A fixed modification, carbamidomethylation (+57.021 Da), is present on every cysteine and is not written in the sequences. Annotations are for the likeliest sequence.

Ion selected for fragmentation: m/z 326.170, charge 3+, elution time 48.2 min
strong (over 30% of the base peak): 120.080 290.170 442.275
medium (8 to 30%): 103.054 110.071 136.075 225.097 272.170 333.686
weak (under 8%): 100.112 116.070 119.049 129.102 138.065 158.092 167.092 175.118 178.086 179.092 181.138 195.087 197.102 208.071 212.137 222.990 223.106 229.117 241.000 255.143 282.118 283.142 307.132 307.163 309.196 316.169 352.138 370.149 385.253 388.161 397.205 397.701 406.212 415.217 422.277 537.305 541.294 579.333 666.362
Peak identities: 175.12 [y_1 +R], 272.17 [y_2 +P], 385.25 [y_3 +L], 442.28 [y_4 +G], 579.33 [y_5 +H], 290.17 [y_5(2+)], 666.36 [y_6 +S], 333.69 [y_6(2+)], 415.22 [y_7(2+) +Y], 158.09 [y_1-NH3], 255.14 [y_2-NH3], 406.21 [y_7-H2O(2+)], 283.14 [a_2], 167.09 [internal-HG-CO], 195.09 [internal-HG], 197.10 [internal-SH-CO], 225.10 [internal-SH], 282.12 [internal-SHG], 370.15 [internal-YSH-H2O], 388.16 [internal-YSH], 110.07 [Imm-H], 120.08 [Imm-F], 136.08 [Imm-Y]
Putative peptide: FYSHGLPR [99%]
Formula: C46H65N13O11
Share of listed intensity explained: 82%
Bonds covered: 7 of 7
Protein match: Double-stranded RNA-specific adenosine deaminase (ADAR, P55265)
Location: 482-489

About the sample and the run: Species sampled: Homo sapiens. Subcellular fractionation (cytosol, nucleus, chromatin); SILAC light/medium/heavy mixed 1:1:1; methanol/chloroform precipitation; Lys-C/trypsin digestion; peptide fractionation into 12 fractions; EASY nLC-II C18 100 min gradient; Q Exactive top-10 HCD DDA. Sample details: material: cultured cells; method: SILAC triplex (light, medium, heavy), Q Exactive HCD DDA; mixed cell types: embryonic stem cells, embryonic stem cell-derived MSC, bone marrow-derived MSC; extract: chromatin-bound protein fraction; fraction: 11. The spectra were recorded with HCD fragmentation.